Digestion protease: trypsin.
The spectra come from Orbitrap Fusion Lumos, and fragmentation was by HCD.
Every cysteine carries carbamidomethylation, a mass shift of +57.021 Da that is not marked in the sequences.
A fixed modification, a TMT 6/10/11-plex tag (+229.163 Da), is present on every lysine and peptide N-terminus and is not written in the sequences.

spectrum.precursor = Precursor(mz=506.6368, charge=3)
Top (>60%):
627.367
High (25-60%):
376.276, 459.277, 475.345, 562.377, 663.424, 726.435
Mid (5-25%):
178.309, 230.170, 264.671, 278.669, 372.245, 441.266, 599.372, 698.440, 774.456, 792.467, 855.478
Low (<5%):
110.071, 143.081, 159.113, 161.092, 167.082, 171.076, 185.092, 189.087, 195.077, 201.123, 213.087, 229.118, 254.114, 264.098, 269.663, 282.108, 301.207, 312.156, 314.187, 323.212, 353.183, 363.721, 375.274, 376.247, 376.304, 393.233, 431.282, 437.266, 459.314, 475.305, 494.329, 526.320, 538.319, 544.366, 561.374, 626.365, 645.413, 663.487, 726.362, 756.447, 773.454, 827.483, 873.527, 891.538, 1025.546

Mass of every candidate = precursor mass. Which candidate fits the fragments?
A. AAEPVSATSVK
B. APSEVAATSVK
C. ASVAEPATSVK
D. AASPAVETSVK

Best fit: D
b and y ion matches: 7 for A, 6 for B, 6 for C and 12 for D.

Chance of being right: 0.99
Matched peaks: internal TS-CO 161.092 | internal SP-H2O 167.082 | internal TS-H2O 171.076 | internal SP 185.092 | internal TS 189.087 | internal VE-CO 201.123 | internal VE 229.118 | intact tag 230.170 | b1 301.207 | y4-H2O 2+ 323.212 | b2 372.245 | y1 376.276 | a3 431.282 | y6-H2O 2+ 437.266 | b3-H2O 441.266 | b3 459.277 | y2 475.345 | b4-H2O 538.319 | y3-H2O 544.366 | y3 562.377 | a5 599.372 | b5 627.367 | y4-H2O 645.413 | y4 663.424 | a6 698.440 | b6 726.435 | y5-H2O 774.456 | y5 792.467 | a7 827.483 | b7 855.478 | y6-H2O 873.527 | y6 891.538 | b9-H2O 1025.546